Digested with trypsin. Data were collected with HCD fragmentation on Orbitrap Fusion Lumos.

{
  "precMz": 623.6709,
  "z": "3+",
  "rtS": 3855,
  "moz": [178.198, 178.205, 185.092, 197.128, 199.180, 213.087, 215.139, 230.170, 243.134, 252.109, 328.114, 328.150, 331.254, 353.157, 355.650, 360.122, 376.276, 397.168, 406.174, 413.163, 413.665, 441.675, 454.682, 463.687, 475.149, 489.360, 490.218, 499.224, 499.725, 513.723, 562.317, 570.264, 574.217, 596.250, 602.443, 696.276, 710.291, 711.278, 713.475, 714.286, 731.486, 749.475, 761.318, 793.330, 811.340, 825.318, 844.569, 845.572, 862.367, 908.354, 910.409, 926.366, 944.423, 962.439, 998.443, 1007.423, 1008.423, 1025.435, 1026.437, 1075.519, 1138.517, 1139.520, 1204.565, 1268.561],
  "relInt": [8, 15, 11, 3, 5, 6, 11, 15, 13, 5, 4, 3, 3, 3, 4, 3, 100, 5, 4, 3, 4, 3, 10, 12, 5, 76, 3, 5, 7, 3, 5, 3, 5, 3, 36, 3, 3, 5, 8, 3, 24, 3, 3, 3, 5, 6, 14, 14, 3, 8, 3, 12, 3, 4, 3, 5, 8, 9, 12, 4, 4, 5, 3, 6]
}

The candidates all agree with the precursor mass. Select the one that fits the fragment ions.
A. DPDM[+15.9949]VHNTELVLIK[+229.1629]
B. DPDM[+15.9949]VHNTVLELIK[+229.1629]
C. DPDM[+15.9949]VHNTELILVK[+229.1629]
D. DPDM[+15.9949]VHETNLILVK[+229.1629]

B.

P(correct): 99%
Interpreted peaks: 185.092 (a2); 213.087 (b2); 215.139 (LE-CO internal); 230.170 (tag ion); 243.134 (LE internal); 252.109 (HN internal); 328.114 (b3); 353.157 (HNT internal); 360.122 (PDM[+15.9949] internal); 376.276 (y1); 413.163 (b7 2+); 454.682 (b8-H2O 2+); 463.687 (b8 2+); 475.149 (b4); 489.360 (y2); 574.217 (b5); 596.250 (PDM[+15.9949]VH internal); 602.443 (y3); 710.291 (PDM[+15.9949]VHN internal); 711.278 (b6); 713.475 (y4-H2O); 731.486 (y4); 761.318 (b7-CH4SO); 825.318 (b7); 844.569 (y5); 845.572 (y5 M+1); 862.367 (b8-CH4SO); 908.354 (b8-H2O); 926.366 (b8); 1007.423 (b9-H2O); 1025.435 (b9); 1138.517 (b10); 1139.520 (b10 M+1)